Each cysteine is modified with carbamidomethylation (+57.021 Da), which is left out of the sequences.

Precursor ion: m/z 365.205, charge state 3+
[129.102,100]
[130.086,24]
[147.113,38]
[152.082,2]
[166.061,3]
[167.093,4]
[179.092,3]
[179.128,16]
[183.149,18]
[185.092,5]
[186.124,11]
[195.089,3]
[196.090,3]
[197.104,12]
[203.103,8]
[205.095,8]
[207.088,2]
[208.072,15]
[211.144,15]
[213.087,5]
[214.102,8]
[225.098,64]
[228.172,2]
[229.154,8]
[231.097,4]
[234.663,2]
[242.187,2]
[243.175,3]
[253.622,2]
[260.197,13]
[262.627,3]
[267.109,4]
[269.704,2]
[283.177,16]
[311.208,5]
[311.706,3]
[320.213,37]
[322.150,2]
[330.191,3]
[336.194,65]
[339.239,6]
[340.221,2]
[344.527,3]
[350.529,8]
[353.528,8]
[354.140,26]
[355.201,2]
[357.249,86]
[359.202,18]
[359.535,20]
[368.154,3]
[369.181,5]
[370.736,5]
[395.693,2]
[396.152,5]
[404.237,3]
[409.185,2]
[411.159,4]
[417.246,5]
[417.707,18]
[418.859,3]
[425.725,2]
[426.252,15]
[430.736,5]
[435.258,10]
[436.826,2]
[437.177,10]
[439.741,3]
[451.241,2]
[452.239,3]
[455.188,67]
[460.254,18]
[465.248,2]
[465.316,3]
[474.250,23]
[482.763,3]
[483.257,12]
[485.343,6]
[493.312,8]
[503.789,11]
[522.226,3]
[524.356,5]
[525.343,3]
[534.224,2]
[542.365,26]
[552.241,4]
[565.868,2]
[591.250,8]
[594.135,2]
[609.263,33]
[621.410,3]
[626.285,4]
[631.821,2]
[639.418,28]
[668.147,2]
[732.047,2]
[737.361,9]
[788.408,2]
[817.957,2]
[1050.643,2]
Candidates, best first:
1. SHETPGKPLK	firm, 99%
Mods: none
Matched intensity: 81%
Bonds covered: 9 of 9
Observed mass: 1092.593 Da
Termini: one end was not made by the enzyme
What each peak is: 129.102 (y1-H2O), 130.086 (y1-NH3), 147.113 (y1), 179.128 (y3++), 183.149 (internal-PL-CO), 186.124 (internal-GK), 197.104 (a2), 203.103 (internal-ET-CO), 207.088 (b2-H2O), 211.144 (internal-PL), 213.087 (internal-ET-H2O), 225.098 (b2), 231.097 (internal-ET), 234.663 (y4-NH3++), 242.187 (y2-H2O), 243.175 (y4++), 260.197 (y2), 267.109 (internal-HE), 283.177 (internal-PGK), 320.213 (y6++), 336.194 (y9+++), 339.239 (y3-H2O), 340.221 (y3-NH3), 354.140 (b3), 357.249 (y3), 359.202 (p-H2O+++), 359.535 (p-H2O+++ iso1), 368.154 (internal-HET), 369.181 (b7++), 370.736 (y7++), 417.707 (b8++), 426.252 (y8-H2O++), 435.258 (y8++), 437.177 (b4-H2O), 455.188 (b4), 465.248 (b9-H2O++), 474.250 (b9++), 485.343 (y4), 493.312 (internal-PGKPL), 503.789 (y9++), 525.343 (y5-NH3), 542.365 (y5), 552.241 (b5), 591.250 (b6-H2O), 609.263 (b6), 639.418 (y6), 737.361 (b7)

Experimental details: organism=Schizosaccharomyces pombe. Sample conditions: strain: h- cwf28-TAP::KanMX4; genotype: Cwf28 C-terminally TAP-tagged; material: tandem affinity purification eluate from cells; treatment: bait: Cwf28-TAP; medium: YE + 5S, 32 °C; extract: tandem affinity purification, tryptic digest. The digesting enzyme was trypsin. Measured on LTQ Orbitrap Elite (HCD).